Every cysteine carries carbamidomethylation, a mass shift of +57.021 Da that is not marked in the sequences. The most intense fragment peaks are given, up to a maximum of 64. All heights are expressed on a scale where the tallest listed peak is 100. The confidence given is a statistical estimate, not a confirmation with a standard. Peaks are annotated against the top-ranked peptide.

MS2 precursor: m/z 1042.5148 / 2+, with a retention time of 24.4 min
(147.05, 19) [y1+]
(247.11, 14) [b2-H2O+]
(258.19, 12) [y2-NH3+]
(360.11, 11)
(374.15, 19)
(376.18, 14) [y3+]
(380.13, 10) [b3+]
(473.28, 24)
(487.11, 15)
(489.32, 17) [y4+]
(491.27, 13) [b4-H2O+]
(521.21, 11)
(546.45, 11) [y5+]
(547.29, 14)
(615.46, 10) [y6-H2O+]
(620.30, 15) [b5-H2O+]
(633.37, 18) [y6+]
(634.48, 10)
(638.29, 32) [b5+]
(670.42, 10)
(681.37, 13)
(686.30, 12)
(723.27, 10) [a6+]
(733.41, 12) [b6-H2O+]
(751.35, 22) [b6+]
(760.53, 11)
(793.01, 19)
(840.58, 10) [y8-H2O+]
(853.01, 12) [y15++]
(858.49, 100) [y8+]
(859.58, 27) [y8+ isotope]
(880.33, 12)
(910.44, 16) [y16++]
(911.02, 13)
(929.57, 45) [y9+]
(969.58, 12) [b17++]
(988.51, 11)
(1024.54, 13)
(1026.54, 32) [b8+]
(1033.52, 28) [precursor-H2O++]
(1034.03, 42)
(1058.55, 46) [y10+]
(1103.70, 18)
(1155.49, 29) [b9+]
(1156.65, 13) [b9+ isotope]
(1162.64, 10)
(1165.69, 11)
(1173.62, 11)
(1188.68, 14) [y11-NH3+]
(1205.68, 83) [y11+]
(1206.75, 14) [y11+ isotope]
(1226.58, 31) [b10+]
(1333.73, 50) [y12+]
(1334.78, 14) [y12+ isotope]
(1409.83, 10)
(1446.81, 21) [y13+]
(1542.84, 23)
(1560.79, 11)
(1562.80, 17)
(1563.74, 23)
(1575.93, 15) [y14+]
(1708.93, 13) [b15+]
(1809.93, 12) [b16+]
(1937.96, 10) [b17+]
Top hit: TYDEELKFEAPQSGLTQK
P(correct): 0.99
Mods: none
Calculated mass: 2083.0110 Da
Matched intensity: 69%
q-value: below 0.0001
Protein match: Uncharacterized protein (Nmar_1185, A9A5S6)
Neutral mass: 2083.015 Da
Residues the ladder does not order: T1-Y2, P11-Q12

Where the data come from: The sample was prepared from Nitrosopumilus maritimus SCM1. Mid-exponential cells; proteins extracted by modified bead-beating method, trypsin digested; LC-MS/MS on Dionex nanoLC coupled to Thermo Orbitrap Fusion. Enzymatic digestion was performed using trypsin. Spectra were acquired on Orbitrap Fusion. Low-resolution MS/MS; allow 0.5 m/z on fragment masses.